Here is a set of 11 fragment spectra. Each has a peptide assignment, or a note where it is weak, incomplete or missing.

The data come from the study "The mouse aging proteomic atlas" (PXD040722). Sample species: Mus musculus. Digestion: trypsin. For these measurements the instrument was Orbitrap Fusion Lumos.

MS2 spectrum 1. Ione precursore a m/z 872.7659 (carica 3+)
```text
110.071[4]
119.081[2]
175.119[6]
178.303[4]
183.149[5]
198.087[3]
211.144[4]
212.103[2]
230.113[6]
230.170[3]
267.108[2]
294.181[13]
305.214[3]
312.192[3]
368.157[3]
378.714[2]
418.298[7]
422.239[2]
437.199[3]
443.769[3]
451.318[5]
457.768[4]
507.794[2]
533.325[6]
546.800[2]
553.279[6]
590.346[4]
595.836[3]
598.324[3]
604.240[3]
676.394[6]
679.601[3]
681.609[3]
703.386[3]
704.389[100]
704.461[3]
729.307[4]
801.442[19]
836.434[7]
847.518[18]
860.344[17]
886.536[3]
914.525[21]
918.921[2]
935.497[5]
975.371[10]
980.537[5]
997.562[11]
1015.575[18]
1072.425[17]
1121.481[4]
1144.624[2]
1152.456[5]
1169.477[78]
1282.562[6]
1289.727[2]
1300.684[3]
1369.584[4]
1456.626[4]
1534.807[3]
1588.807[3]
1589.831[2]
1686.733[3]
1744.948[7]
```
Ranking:
#1 [+304.2071]-LDGNP[+15.9949]LTQSSLPPDMYEC[+45.9877]LR via the M+1 peak (prob. 0.50)
#2 [+304.2071]-LDGNPLTQSSLP[+15.9949]PDMYEC[+45.9877]LR via the M+1 peak (prob. 0.30)
#3 something else (prob. 0.20)
Positional isomers that this scan does not fully resolve.
Matched peaks (top candidate): 175.119 [y1], 183.149 [LP-CO internal], 211.144 [LP internal], 212.103 [TQ-H2O internal], 230.113 [TQ internal], 305.214 [cleaved tag], 418.298 [b1], 437.199 [y3], 533.325 [b2], 590.346 [b3], 604.240 [PPDMY internal], 676.394 [a4], 704.389 [b4], 729.307 [y5], 860.344 [y6], 975.371 [y7], 1072.425 [y8], 1152.456 [y9-NH3], 1169.477 [y9], 1282.562 [y10], 1369.584 [y11], 1456.626 [y12]

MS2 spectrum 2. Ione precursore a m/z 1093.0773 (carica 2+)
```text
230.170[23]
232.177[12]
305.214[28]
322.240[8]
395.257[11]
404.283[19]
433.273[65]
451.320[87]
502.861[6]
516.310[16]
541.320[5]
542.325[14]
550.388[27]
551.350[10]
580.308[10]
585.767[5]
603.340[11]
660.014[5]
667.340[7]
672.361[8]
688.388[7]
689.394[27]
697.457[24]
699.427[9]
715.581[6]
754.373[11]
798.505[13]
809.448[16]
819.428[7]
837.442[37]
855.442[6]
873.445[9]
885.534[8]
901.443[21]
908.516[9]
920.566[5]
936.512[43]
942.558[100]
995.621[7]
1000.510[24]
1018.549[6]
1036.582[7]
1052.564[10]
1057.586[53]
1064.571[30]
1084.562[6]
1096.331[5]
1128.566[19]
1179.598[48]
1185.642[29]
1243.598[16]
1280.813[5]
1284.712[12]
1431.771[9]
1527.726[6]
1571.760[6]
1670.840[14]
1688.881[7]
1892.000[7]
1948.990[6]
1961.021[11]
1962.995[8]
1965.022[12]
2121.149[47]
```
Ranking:
#1 [+304.2071]-QM[+15.9949]SSFVQN[+0.9840]GSTFVK[+304.2071] (prob. 0.99)
Calculated mass: 2184.1382 Da; Intensity explained: 69%; Backbone bonds with an ion: 13 of 13; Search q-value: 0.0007
Matched peaks: 305.214 [cleaved tag], 433.273 [b1], 451.320 [y1], 516.310 [b2-CH4SO], 550.388 [y2], 580.308 [b2], 603.340 [b3-CH4SO], 667.340 [b3], 697.457 [y3], 754.373 [b4], 798.505 [y4], 837.442 [b5-CH4SO], 873.445 [a5], 885.534 [y5], 901.443 [b5], 936.512 [b6-CH4SO], 942.558 [y6], 1000.510 [b6], 1057.586 [y7], 1064.571 [b7-CH4SO], 1084.562 [precursor-NH3²⁺], 1128.566 [b7], 1179.598 [b8-CH4SO], 1185.642 [y8], 1243.598 [b8], 1284.712 [y9], 1431.771 [y10], 1571.760 [b12-CH4SO], 1670.840 [b13-CH4SO], 1688.881 [y13-CH4SO]

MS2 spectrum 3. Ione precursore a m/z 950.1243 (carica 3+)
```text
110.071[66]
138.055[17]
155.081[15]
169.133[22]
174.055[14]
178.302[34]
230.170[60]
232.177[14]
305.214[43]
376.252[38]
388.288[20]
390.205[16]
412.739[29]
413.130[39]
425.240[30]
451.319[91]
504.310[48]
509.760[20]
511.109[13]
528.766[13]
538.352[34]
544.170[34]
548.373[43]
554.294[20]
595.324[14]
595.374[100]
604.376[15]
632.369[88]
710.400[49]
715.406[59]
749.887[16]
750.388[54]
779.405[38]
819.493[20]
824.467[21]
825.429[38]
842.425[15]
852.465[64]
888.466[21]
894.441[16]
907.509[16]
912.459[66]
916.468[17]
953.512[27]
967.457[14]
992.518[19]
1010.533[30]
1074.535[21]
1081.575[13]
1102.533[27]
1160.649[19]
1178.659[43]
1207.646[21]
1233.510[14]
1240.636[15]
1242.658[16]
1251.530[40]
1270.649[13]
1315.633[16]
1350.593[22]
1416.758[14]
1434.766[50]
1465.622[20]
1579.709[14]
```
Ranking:
#1 [+304.2071]-AQQM[+15.9949]HTGPVLDVC[+45.9877]W[+3.9949]SDDGSK[+304.2071] (prob. 0.40)
#2 something else (prob. 0.60)
Matched peaks: 110.071 [imm. H], 155.081 [GP internal], 305.214 [cleaved tag], 376.252 [b1], 425.240 [PVLD internal], 451.319 [y1], 504.310 [b2], 528.766 [b7-H2O²⁺], 538.352 [y2], 595.374 [y3], 604.376 [a3], 632.369 [b3], 710.400 [y4], 715.406 [b4-CH4SO], 749.887 [b11²⁺], 779.405 [b4], 825.429 [y5], 852.465 [b5-CH4SO], 888.466 [a5], 894.441 [y6-H2O], 912.459 [y6], 916.468 [b5], 953.512 [b6-CH4SO], 1010.533 [b7-CH4SO], 1074.535 [b7], 1102.533 [y7], 1233.510 [y8-H2O], 1242.658 [a9], 1251.530 [y8], 1270.649 [b9], 1350.593 [y9], 1434.766 [b11-CH4SO], 1465.622 [y10]

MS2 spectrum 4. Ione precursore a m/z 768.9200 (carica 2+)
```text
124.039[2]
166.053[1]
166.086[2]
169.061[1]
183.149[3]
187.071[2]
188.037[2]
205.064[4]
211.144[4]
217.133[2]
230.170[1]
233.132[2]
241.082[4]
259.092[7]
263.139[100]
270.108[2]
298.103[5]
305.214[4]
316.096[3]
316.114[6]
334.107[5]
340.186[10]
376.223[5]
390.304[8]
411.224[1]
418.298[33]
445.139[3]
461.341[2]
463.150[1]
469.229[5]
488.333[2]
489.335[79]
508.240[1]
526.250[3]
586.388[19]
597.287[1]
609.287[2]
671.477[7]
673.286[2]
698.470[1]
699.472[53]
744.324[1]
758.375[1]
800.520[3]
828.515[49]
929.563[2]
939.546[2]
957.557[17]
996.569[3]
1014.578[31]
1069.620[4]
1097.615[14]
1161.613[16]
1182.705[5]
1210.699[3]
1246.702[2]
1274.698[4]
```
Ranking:
#1 [+304.2071]-IAPLEEGM[+15.9949]LPF (prob. 0.99)
Calculated mass: 1535.8230 Da; Intensity explained: 94%; Backbone bonds with an ion: 10 of 10; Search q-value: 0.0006; Peptide ends: one end was not made by the enzyme
Matched peaks: 166.086 [y1], 169.061 [EG-H2O internal], 183.149 [PL-CO internal], 187.071 [EG internal], 205.064 [GM[+15.9949] internal], 211.144 [PL internal], 241.082 [EE-H2O internal], 259.092 [EE internal], 263.139 [y2], 298.103 [EEG-H2O internal], 305.214 [cleaved tag], 316.096 [EGM[+15.9949]-H2O internal], 316.114 [EEG internal], 334.107 [EGM[+15.9949] internal], 340.186 [PLE internal], 376.223 [y3], 390.304 [a1], 411.224 [APLE internal], 418.298 [b1], 461.341 [a2], 463.150 [EEGM[+15.9949] internal], 469.229 [PLEE internal], 489.335 [b2], 526.250 [PLEEG internal], 586.388 [b3], 671.477 [a4], 673.286 [PLEEGM[+15.9949] internal], 699.472 [b4], 800.520 [a5], 828.515 [b5], 929.563 [a6], 939.546 [b6-H2O], 957.557 [b6], 996.569 [b7-H2O], 1014.578 [b7], 1097.615 [b8-CH4SO], 1161.613 [b8], 1210.699 [b9-CH4SO], 1246.702 [a9], 1274.698 [b9]

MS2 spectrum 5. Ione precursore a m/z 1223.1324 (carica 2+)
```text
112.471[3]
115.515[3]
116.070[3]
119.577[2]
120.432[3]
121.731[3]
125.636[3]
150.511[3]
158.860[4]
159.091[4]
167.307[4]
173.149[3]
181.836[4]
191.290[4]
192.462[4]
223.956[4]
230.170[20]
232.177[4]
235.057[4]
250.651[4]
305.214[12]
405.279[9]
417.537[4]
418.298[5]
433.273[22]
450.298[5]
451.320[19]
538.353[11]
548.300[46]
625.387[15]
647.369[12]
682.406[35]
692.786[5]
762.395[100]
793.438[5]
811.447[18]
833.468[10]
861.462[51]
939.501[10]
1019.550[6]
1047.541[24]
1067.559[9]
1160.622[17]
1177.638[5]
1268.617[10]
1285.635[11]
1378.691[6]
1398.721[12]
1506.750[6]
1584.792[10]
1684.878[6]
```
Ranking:
#1 [+304.2071]-QDVDVWLW[+31.9898]QQEGSSK[+304.2071] (prob. 0.90)
Calculated mass: 2444.2469 Da; Intensity explained: 81%; Backbone bonds with an ion: 14 of 14; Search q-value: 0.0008
Matched peaks: 159.091 [imm. W], 305.214 [cleaved tag], 405.279 [a1], 433.273 [b1], 451.320 [y1], 538.353 [y2], 548.300 [b2], 625.387 [y3], 647.369 [b3], 682.406 [y4], 762.395 [b4], 793.438 [y5-H2O], 811.447 [y5], 833.468 [a5], 861.462 [b5], 939.501 [y6], 1019.550 [a6], 1047.541 [b6], 1067.559 [y7], 1160.622 [b7], 1268.617 [y8-NH3], 1285.635 [y8], 1378.691 [b8], 1398.721 [y9], 1506.750 [b9], 1584.792 [y10]

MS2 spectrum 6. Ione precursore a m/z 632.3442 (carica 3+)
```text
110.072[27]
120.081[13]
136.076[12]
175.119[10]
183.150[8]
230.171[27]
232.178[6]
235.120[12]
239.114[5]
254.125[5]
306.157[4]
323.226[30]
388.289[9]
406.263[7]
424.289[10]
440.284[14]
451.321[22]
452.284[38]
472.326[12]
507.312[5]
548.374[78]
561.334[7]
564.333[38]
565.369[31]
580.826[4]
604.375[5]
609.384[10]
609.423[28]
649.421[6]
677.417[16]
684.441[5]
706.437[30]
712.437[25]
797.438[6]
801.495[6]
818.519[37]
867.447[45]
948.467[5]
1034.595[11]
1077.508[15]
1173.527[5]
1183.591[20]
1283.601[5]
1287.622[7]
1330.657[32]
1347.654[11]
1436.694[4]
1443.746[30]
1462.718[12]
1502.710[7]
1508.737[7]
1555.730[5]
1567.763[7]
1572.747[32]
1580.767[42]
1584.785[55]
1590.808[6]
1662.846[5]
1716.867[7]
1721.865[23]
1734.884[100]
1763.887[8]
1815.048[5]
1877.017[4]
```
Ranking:
#1 [+304.2071]-FLFC[+45.9877]SENRPK[+304.2071] (prob. 0.90)
Matched peaks: 120.081 [imm. F], 424.289 [a1], 451.321 [y1], 452.284 [b1], 548.374 [y2], 565.369 [b2], 684.441 [a3], 712.437 [b3], 801.495 [y4-NH3], 818.519 [y4], 948.467 [b5], 1034.595 [y6], 1077.508 [b6], 1183.591 [y7], 1330.657 [y8], 1347.654 [b8], 1443.746 [y9]

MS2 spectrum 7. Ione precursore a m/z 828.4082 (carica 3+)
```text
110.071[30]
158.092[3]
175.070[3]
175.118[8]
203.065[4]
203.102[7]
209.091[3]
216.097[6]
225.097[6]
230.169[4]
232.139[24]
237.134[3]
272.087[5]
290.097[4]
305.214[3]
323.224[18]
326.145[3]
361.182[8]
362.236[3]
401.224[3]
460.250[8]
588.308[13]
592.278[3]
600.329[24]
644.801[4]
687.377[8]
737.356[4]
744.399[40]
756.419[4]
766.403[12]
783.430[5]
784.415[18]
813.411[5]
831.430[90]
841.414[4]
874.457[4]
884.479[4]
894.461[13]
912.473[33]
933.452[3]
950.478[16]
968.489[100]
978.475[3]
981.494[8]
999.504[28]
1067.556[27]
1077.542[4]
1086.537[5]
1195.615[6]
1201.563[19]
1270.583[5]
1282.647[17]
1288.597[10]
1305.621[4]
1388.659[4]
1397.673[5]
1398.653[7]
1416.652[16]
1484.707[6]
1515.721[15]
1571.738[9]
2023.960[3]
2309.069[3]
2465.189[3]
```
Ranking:
#1 [+304.2071]-Q[-17.0265]PSPSQSSDSQVHSGVQVEGR (prob. 0.40)
#2 [+304.2071]-QPSPSQ[-17.0265]SSDSQVHSGVQVEGR (prob. 0.30)
#3 something else (prob. 0.30)
Positional isomers that this scan does not fully resolve.
Matched peaks (top candidate): 110.071 [imm. H], 158.092 [y1-NH3], 175.070 [SS internal], 175.118 [y1], 203.065 [SD internal], 216.097 [SQ internal], 225.097 [HS internal], 232.139 [y2], 237.134 [VH internal], 272.087 [SSD-H2O internal], 290.097 [SSD internal], 305.214 [cleaved tag], 361.182 [y3], 460.250 [y4], 588.308 [y5], 600.329 [b3], 687.377 [y6], 744.399 [y7], 756.419 [a5], 766.403 [b5-H2O], 784.415 [b5], 831.430 [y8], 884.479 [a6], 894.461 [b6-H2O], 912.473 [b6], 950.478 [y9-H2O], 968.489 [y9], 981.494 [b7-H2O], 999.504 [b7], 1067.556 [y10], 1086.537 [b8], 1195.615 [y11], 1201.563 [b9], 1270.583 [b10-H2O], 1282.647 [y12], 1288.597 [b10], 1388.659 [a11], 1397.673 [y13], 1398.653 [b11-H2O], 1416.652 [b11], 1484.707 [y14], 1515.721 [b12], 1571.738 [y15], 2023.960 [b17]

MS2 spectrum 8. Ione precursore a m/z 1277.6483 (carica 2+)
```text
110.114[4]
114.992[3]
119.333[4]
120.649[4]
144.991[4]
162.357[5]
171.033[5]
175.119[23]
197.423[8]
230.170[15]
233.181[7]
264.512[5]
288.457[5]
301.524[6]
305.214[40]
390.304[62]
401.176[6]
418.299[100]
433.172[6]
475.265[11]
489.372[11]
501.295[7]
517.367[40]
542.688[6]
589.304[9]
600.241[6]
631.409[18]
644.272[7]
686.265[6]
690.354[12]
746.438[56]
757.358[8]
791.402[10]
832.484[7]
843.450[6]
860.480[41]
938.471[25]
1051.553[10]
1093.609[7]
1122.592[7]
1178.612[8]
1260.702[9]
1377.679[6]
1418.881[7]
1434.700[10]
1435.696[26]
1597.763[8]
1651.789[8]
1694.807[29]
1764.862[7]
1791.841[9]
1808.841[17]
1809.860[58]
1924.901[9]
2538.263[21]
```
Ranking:
#1 [+304.2071]-IVNDNPYGN[-17.0265]GTAIFTTNGATAR (prob. 0.70)
#2 something else (prob. 0.30)
Matched peaks: 175.119 [y1], 305.214 [cleaved tag], 390.304 [a1], 418.299 [b1], 475.265 [y5], 489.372 [a2], 517.367 [b2], 589.304 [y6], 631.409 [b3], 690.354 [y7], 746.438 [b4], 791.402 [y8], 832.484 [a5], 843.450 [b5-NH3], 860.480 [b5], 938.471 [y9], 1051.553 [y10], 1122.592 [y11], 1377.679 [y14], 1434.700 [y15], 1597.763 [y16], 1694.807 [y17], 1791.841 [y18-NH3]

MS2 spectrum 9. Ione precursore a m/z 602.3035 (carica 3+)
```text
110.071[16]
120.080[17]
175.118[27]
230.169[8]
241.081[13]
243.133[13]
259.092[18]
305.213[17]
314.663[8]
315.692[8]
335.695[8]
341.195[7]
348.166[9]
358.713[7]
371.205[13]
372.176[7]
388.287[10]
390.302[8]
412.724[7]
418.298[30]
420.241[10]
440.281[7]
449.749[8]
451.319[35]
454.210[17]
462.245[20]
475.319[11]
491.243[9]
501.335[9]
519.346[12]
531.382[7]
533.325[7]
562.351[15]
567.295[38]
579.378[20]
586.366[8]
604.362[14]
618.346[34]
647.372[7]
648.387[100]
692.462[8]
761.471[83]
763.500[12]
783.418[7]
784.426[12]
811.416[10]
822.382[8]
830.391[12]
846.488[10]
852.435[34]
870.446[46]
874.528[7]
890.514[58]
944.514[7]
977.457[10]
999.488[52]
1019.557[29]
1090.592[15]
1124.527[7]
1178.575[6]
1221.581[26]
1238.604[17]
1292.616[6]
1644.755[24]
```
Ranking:
#1 [+304.2071]-C[+45.9877]LPFFNDRPW[+3.9949]R (prob. 0.40)
#2 something else (prob. 0.60)
Matched peaks: 120.080 [imm. F], 175.118 [y1], 305.213 [cleaved tag], 348.166 [y2-NH3], 454.210 [b1], 462.245 [y3], 567.295 [b2], 618.346 [y4], 783.418 [a4], 811.416 [b4], 830.391 [y6-NH3], 977.457 [y7-NH3], 1124.527 [y8-NH3], 1221.581 [y9-NH3], 1238.604 [y9]

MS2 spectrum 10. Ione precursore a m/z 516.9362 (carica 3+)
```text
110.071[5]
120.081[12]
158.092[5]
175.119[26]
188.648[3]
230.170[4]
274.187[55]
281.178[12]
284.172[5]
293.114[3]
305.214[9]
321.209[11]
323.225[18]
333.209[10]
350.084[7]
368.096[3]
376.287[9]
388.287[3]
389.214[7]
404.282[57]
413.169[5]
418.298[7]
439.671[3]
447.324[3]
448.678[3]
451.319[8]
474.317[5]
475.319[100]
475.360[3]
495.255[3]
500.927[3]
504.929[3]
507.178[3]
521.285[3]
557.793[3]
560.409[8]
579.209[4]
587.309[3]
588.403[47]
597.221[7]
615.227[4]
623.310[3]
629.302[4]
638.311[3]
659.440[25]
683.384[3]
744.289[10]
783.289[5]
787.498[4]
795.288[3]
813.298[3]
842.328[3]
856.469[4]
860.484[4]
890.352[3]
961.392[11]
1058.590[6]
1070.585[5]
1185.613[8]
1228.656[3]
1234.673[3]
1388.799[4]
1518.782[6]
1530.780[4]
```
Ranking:
#1 [+304.2071]-VAIAQFSDDVR plus an aluminium ion in place of three protons (+23.958 Da), site not determined (prob. 0.90)
Matched peaks: 120.081 [imm. F], 158.092 [y1-NH3], 175.119 [y1], 274.187 [y2], 305.214 [cleaved tag], 376.287 [a1], 389.214 [y3], 404.282 [b1], 447.324 [a2], 475.319 [b2], 560.409 [a3], 588.403 [b3], 597.221 [y5-H2O], 615.227 [y5], 659.440 [b4], 744.289 [y6-H2O], 787.498 [b5], 890.352 [y7], 961.392 [y8]

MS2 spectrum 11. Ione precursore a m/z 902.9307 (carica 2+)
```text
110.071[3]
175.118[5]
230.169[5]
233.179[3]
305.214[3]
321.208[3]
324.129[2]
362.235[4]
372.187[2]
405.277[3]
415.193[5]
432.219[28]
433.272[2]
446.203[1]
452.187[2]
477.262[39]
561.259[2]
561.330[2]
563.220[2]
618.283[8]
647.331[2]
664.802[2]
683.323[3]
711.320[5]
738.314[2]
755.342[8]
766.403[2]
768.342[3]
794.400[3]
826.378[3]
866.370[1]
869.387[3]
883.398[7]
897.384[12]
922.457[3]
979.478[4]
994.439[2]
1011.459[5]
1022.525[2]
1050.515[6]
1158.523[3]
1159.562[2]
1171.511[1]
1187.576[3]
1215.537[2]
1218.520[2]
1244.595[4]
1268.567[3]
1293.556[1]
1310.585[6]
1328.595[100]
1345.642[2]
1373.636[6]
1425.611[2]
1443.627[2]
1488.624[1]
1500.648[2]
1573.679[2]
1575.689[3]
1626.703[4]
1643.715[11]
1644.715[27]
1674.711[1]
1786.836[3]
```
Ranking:
#1 [+304.2071]-GDP[+15.9949]GFQGAHGEP[+15.9949]GSR (prob. 0.75)
#2 something else (prob. 0.25)
Matched peaks: 110.071 [imm. H], 175.118 [y1], 305.214 [cleaved tag], 324.129 [HGE internal], 362.235 [b1], 415.193 [y4-NH3], 432.219 [y4], 446.203 [P[+15.9949]GFQ internal], 477.262 [b2], 561.259 [y5], 618.283 [y6], 647.331 [b4], 664.802 [y13²⁺], 738.314 [y7-NH3], 755.342 [y7], 766.403 [a5], 794.400 [b5], 826.378 [y8], 866.370 [y9-NH3], 883.398 [y9], 922.457 [b6], 979.478 [b7], 994.439 [y10-NH3], 1011.459 [y10], 1022.525 [a8], 1050.515 [b8], 1158.523 [y11], 1187.576 [b9], 1215.537 [y12], 1244.595 [b10], 1310.585 [y13-H2O], 1328.595 [y13], 1345.642 [a11], 1373.636 [b11], 1425.611 [y14-H2O], 1443.627 [y14]